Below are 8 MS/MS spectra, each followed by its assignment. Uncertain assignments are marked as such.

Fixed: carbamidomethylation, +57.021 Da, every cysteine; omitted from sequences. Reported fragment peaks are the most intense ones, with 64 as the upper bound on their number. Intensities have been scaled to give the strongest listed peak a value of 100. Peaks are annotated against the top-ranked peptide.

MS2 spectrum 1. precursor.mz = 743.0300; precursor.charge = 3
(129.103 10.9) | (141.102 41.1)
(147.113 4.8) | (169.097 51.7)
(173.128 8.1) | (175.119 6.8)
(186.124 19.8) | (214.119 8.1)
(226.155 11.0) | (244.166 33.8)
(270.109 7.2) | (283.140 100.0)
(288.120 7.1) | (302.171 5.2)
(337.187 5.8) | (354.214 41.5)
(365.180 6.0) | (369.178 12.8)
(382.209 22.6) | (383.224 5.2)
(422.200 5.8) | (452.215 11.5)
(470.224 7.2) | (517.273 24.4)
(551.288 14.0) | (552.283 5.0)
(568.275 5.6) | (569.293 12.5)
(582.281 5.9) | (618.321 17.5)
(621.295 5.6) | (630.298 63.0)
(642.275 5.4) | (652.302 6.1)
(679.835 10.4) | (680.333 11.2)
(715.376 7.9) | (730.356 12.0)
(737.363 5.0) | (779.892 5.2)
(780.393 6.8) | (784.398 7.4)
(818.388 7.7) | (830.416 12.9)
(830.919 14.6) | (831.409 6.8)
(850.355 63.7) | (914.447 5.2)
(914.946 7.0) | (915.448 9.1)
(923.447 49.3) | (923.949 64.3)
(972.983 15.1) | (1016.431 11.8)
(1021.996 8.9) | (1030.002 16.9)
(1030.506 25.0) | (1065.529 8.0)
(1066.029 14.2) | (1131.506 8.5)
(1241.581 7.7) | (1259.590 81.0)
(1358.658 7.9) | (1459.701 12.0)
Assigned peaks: b3 283.140, y10 1259.590, y16++ 13C 923.949, y10++ 630.298, b2 169.097, y16++ 923.447, a4 354.214, a2 141.102, y18++ 13C 1030.506, b4 382.209, internal-NV-CO 186.124, y18++ 1030.002, y17++ 972.983, y14++ 13C 830.919, y19++ 13C 1066.029, y14++ 830.416, y12++ 730.356, y12 1459.701, y11++ 13C 680.333, internal-PK 226.155, y11++ 679.835, y16-NH3++ 13C 915.448, internal-NV 214.119, y19++ 1065.529, y11 1358.658, y10-H2O 1241.581, internal-GET-H2O 270.109, internal-GET 288.120, y16-NH3++ 914.946, y13++ 13C 780.393, b7-NH3 652.302, b4-NH3 365.180, b5-NH3 422.200, b6 568.275, y10-H2O++ 621.295, y16-H2O++ 914.447, y13++ 779.892, parent-NH3+++ 737.363
Proposed sequence: PANVGETVTVPCPKVFSN(deam)FY
Confidence: 90%
Formula: C102H151N23O31S

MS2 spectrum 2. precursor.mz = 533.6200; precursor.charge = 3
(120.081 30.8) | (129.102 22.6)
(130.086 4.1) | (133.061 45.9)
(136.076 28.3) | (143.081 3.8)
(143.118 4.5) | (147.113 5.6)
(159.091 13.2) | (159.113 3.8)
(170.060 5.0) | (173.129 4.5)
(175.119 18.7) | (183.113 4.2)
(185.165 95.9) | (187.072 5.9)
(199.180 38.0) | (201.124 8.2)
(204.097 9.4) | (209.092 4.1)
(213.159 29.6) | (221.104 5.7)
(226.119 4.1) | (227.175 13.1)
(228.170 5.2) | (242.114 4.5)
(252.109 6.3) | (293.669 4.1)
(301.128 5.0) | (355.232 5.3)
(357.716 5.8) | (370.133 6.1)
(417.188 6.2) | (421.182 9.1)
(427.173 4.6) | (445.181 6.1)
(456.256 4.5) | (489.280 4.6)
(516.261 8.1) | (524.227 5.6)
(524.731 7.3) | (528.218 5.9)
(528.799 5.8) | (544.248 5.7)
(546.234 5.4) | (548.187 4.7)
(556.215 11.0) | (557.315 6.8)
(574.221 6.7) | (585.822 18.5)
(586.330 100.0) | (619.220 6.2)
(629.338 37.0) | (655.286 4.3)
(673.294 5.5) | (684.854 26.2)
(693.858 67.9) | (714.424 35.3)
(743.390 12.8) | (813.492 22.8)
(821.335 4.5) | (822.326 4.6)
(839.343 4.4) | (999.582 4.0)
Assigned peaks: y6 586.330, a2 185.165, y14++ 693.858, y13++ 629.338, b2 213.159, y14-H2O++ 684.854, y1 175.119, y15++ 743.390, internal-SL 201.124, internal-GE 187.072, y5 489.280, internal-SL-CO 173.129, internal-SL-H2O 183.113, y6++ 293.669
Proposed sequence: LVESGEGLVQ(deam)PGGSLR
Confidence: 65%
Other possibilities: LVESGEGLVQPGGSLR as its M+1 isotope (confidence 25%)
The extra dalton could be deamidation or an isotope peak.

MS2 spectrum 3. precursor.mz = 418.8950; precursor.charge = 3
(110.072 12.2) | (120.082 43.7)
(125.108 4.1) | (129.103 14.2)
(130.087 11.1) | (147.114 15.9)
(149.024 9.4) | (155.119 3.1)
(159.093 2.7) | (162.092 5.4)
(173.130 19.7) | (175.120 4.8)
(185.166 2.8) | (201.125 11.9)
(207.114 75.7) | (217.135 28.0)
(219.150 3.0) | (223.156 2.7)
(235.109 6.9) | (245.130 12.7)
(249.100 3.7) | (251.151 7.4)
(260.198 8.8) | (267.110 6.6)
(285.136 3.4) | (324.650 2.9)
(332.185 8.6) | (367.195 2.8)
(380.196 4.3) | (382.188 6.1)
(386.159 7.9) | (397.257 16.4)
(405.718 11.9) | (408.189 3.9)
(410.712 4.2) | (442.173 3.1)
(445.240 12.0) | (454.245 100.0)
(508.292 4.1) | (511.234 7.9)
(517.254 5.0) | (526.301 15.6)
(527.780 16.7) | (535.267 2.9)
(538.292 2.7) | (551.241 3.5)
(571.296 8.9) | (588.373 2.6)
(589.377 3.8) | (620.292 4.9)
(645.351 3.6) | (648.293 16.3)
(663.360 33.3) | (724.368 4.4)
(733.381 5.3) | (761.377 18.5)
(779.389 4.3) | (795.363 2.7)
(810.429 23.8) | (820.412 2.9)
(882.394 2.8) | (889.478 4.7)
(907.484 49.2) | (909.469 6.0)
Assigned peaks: y7++ 454.245, internal-SF-CO 207.114, y7 907.484, immonium F 120.082, y5 663.360, internal-FP-CO 217.135, y6 810.429, a2 173.130, internal-PFHEHL 761.377, y8++ 527.780, y3 397.257, internal-PFHEH 648.293, y1 147.114, y4 526.301, y1-H2O 129.103, internal-FP 245.130, immonium H 110.072, y6++ 405.718, b2 201.125, y1-NH3 130.087, y9++ 571.296, y2 260.198, y5++ 332.185, internal-PFHE 511.234, internal-HL 251.151, internal-SF 235.109, internal-HE 267.110, internal-PFH 382.188, internal-HEHL 517.254, y7-H2O 889.478, internal-EHL 380.196, y4-H2O 508.292, internal-HE-H2O 249.100, y5-H2O 645.351, internal-FHEH 551.241, internal-FH 285.136, internal-HL-CO 223.156
Proposed sequence: LSFPFHEHLK
Confidence: 99%
Formula: C61H87N15O14

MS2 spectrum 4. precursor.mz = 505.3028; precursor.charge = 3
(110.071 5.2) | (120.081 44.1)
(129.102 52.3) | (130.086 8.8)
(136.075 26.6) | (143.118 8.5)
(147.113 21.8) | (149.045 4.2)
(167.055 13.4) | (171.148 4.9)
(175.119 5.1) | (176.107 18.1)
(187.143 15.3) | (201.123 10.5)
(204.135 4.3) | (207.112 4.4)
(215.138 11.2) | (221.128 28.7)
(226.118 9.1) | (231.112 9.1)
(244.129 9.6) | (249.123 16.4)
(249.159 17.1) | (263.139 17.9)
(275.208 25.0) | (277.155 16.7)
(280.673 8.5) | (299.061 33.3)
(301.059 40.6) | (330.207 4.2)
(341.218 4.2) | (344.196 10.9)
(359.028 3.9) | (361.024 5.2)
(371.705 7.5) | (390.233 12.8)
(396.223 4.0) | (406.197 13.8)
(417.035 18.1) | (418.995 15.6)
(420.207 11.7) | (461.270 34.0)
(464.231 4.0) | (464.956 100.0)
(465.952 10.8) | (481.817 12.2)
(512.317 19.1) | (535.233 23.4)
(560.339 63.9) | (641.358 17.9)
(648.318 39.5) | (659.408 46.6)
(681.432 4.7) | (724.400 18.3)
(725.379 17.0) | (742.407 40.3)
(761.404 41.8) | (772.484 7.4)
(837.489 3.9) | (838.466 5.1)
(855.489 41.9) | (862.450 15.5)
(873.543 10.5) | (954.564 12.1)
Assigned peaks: y5 560.339, y1-H2O 129.102, y6 659.408, b8 855.489, b7 742.407, y4 461.270, y2 275.208, y1 147.113, b5 512.317, b7-H2O 724.400, b6 641.358, b7-NH3 725.379, y3 390.233, b9 954.564, y8 873.543, y1-NH3 130.086, y5++ 280.673, b7++ 371.705, y7 772.484, b8-NH3 838.466, y6++ 330.207, b4-NH3 396.223, b8-H2O 837.489
Proposed sequence: KGLNVETLVVADKK
Confidence: 99%
Formula: C67H120N18O21

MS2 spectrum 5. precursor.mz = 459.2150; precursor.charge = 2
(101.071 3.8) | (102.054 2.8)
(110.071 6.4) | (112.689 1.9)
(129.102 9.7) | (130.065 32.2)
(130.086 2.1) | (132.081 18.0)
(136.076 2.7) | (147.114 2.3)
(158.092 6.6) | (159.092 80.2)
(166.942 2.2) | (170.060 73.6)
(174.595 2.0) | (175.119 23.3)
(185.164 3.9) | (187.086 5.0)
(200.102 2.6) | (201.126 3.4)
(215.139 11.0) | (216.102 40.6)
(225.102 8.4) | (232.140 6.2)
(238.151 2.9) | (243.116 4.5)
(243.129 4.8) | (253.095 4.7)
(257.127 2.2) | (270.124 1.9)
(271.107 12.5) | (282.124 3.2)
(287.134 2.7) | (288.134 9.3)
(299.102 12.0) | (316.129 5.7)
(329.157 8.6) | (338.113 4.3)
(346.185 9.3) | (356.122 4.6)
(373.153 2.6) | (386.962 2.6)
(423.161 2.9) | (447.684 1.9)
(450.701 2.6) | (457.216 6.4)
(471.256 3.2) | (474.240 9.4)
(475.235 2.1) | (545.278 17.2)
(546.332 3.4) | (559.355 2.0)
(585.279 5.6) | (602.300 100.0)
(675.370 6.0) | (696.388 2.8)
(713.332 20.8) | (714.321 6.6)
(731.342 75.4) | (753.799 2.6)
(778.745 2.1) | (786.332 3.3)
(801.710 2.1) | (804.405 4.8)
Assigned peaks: y6 602.300, immonium W 159.092, y7 731.342, y1 175.119, y7-H2O 713.332, y5 545.278, y4 474.240, y3 346.185, a2 288.134, y3-NH3 329.157, y7-NH3 714.321, y1-NH3 158.092, y4-NH3 457.216, y2 232.140, b2 316.129, y6-NH3 585.279, immonium Q 101.071, immonium E 102.054, parent-NH3++ 450.701, internal-AQ 200.102, b3 373.153
Proposed sequence: WEGAQNGR
Confidence: 99%
Formula: C38H56N14O13

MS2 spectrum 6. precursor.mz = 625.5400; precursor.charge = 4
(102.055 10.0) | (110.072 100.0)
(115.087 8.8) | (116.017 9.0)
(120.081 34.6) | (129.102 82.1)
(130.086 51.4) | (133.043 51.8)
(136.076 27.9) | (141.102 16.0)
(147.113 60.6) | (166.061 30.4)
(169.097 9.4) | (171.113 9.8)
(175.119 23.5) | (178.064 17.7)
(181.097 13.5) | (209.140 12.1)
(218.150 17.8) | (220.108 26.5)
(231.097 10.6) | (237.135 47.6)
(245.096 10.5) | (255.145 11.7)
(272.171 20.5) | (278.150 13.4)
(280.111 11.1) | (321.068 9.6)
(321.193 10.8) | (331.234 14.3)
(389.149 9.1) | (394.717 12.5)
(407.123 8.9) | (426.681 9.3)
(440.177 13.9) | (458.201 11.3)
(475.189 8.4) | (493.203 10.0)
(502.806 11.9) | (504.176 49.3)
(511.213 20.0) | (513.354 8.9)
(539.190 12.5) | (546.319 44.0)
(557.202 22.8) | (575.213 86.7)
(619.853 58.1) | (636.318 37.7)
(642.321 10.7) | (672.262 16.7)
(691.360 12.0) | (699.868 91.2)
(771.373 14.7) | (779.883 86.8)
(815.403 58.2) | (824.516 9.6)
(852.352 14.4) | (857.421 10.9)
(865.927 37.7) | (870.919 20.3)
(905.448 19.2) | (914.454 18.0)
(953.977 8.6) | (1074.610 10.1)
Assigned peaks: y11++ 699.868, y12++ 779.883, b6 575.213, y13++ 815.403, y10++ 619.853, immonium C(cam) 133.043, internal-PM(ox)GSD 504.176, y9++ 546.319, y14++ 865.927, immonium F 120.081, immonium Y 136.076, y1 175.119, b6-H2O 557.202, y2 272.171, b6-CH4SO 511.213, y15-H2O++ 905.448, y15++ 914.454, b7 672.262, a2 141.102, y12-NH3++ 771.373, b9-H2O 852.352, y11-NH3++ 691.360, y8++ 502.806, y2-NH3 255.145, y14-NH3++ 857.421, y16+++ 642.321, internal-PM(ox) 245.096, y9-NH3 1074.610, internal-CC 321.068, y7-NH3 824.516, b2 169.097, internal-PM(ox)GS 389.149, internal-M(ox)GSD 407.123, y4 513.354, y16-H2O++ 953.977
Proposed sequence: APM(ox)GSDPPTACCFSYTARKLPR
Confidence: 90%
Formula: C106H167N31O33S3

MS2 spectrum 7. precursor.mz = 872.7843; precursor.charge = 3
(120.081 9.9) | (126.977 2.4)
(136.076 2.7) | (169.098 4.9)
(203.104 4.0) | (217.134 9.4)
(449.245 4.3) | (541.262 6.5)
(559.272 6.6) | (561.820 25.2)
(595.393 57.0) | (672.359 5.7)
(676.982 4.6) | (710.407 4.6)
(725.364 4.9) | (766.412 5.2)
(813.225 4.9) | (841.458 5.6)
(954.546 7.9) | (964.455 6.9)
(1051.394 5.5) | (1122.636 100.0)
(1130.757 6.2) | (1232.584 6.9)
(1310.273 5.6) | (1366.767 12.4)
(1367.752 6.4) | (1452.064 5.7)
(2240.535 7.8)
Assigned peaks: y10 1122.636, y5 595.393, y10++ 561.820, y12 1366.767, immonium F 120.081, y8 954.546, b9 964.455, b12-H2O 1232.584, b6 559.272, b6-H2O 541.262, b7 672.359, y7 841.458, internal-PA 169.098, y6 710.407, b2 203.104, immonium Y 136.076
Proposed sequence: TTGEAVLYEATNPFPAIMDPLPLR
Confidence: 90%
Formula: C119H186N28O36S

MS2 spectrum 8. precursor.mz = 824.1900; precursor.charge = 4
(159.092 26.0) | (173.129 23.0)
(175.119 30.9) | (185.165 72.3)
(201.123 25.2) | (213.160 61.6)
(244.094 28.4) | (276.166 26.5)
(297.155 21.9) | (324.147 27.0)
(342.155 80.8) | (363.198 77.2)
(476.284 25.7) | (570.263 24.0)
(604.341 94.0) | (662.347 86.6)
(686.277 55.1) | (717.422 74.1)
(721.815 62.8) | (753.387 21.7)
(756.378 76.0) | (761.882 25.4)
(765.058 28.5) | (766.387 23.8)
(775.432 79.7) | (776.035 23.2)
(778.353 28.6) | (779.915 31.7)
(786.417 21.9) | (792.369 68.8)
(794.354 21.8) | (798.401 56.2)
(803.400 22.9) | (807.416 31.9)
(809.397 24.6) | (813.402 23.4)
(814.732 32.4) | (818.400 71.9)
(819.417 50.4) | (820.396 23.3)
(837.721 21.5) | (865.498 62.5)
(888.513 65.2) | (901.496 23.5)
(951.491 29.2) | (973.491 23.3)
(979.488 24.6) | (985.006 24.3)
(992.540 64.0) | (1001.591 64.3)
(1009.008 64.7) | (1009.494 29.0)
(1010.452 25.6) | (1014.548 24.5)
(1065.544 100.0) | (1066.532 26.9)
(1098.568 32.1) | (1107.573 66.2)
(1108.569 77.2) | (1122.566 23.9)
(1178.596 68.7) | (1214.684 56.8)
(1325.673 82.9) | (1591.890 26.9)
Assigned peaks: y5 604.341, y11 1325.673, y9 13C 1108.569, y3 363.198, y6 717.422, y10 1178.596, y9 1107.573, y8 992.540, y1 175.119, y2 276.166, y4 476.284, y16-NH3++ 901.496, b13-NH3++ 786.417
Proposed sequence: (carb)-RRSNNRVLFDSSIGPLLFADQFLQLSTR
Confidence: 90%
Formula: C145H233N45O43

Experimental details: Species: Homo sapiens. Tandem mass spectra were obtained by HCD.